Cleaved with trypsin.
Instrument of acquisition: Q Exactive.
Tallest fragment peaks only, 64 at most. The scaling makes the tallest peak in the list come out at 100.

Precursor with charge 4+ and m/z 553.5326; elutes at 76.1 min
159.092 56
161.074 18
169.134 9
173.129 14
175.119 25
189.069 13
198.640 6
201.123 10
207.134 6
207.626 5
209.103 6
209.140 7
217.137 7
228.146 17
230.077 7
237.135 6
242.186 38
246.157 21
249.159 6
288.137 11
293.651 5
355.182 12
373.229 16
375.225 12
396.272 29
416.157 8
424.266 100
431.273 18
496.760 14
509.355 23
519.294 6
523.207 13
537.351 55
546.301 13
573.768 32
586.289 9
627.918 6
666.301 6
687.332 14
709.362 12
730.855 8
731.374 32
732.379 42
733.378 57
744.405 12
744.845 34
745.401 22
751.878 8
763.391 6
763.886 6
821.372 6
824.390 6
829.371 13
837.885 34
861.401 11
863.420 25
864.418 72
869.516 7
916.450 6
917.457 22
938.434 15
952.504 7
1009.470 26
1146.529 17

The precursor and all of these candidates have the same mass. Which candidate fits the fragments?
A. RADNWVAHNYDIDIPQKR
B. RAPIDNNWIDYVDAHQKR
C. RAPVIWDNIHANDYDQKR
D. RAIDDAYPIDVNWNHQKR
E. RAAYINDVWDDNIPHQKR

Answer: C

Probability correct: 0.99
Matched peaks: b4 at 424.266, imm(W) at 159.092, b5 at 537.351, y12^2 at 744.845, y13^2 at 837.885, y9^2 at 573.768, a4 at 396.272, y8 at 1009.470, y1 at 175.119, a5 at 509.355, y3 at 431.273, y9 at 1146.529, b2 at 228.146, y7 at 938.434, y11^2 at 687.332, y4 at 546.301, y13-NH3^2 at 829.371, y5 at 709.362, y5^2 at 355.182, b13^2 at 751.878, int WDN at 416.157, b8 at 952.504, int DN at 230.077, y6 at 824.390, int HA at 209.103, y3-NH3^2 at 207.626